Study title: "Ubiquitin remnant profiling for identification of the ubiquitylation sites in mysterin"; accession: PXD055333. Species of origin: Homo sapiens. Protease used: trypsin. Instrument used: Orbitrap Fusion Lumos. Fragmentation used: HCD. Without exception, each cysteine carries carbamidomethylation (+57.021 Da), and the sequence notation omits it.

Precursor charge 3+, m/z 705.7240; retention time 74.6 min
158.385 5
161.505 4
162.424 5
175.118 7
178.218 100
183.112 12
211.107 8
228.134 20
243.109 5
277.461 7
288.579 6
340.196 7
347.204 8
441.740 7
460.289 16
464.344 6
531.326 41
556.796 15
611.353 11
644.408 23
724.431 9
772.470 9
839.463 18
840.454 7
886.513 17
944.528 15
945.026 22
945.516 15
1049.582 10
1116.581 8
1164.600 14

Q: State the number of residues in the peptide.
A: Number of residues: 18.

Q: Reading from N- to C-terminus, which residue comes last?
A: R, that is, arginine.

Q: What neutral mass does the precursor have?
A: The expression (m/z − 1.00728) × 3 evaluates to 2114.150 Da.

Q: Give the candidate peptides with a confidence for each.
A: LNPK(gg)TGLIDYNQLALTAR, probability 99%

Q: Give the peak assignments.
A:
175.118 y1
347.204 y3
460.289 y4
531.326 y5
644.408 y6
772.470 y7
886.513 y8
1049.582 y9
1164.600 y10
944.528 y16++
228.134 b2
211.107 b2-NH3
243.109 int NQ
340.196 int PK(gg)
611.353 int PK(gg)TGL
945.026 y16++ isotope

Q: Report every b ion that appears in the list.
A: b2.

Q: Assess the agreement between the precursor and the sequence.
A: Computed m/z 705.7234, giving +0.8 ppm error.

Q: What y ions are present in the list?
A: y1, y3, y4, y5, y6, y7, y8, y9, y10 and y16.

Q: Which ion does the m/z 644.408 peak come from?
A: mz=644.408; ion=y6; description=the last 6 residues (LALTAR), charge 1+